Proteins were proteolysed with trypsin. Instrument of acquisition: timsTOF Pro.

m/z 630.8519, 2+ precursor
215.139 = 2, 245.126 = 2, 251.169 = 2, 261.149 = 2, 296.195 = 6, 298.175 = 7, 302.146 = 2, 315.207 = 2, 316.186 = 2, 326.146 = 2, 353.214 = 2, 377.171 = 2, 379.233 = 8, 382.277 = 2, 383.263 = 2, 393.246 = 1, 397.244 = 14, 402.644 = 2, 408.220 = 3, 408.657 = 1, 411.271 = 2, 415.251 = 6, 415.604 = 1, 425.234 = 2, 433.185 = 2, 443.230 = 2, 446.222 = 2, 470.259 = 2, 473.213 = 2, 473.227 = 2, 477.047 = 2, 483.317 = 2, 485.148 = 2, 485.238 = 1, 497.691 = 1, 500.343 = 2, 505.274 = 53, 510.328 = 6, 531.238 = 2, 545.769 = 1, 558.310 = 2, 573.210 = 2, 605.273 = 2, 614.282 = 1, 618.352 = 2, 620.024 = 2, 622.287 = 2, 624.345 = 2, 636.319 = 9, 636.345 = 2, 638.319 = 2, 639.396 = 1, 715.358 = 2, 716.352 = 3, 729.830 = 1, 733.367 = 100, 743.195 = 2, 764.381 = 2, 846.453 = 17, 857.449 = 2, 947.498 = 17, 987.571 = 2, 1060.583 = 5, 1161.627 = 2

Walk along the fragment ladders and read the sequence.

Converting the precursor at m/z 630.8519 (2+) to neutral mass gives 1259.689 Da.

The y series goes from the C-terminus, and its starting value is water plus a proton (19.018):
y(n) 408.220: +389.202 = a stretch of undetermined residues
y(n) 505.274: +97.054 = P
y(n) 636.319: +131.045 = M
y(n) 733.367: +97.048 = P
y(n) 846.453: +113.086 = L/I
y(n) 947.498: +101.045 = T
y(n) 1060.583: +113.085 = L/I
y(n) 1161.627: +101.044 = T
MH+ - last y ion: 99.07 = V

Together the steps give VTLTLPMP[389.202 Da], with each open stretch written as its mass. Any L could be I.

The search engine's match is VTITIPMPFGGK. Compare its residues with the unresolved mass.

FGGK weighs 389.206, for the gap of 389.202.
The whole peptide comes to 1259.695 Da, against 1259.689 measured.

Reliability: confident
What each peak is: 215.139 int TI | 245.126 int PF | 296.195 b3-H2O | 298.175 int TIT-H2O | 302.146 int PFG | 316.186 int TIT | 397.244 b4-H2O | 408.220 y4 | 415.251 b4 | 433.185 int MPFG | 443.230 int TIPM | 505.274 y5 | 510.328 b5-H2O | 636.319 y6 | 733.367 y7 | 846.453 y8 | 947.498 y9 | 1060.583 y10 | 1161.627 y11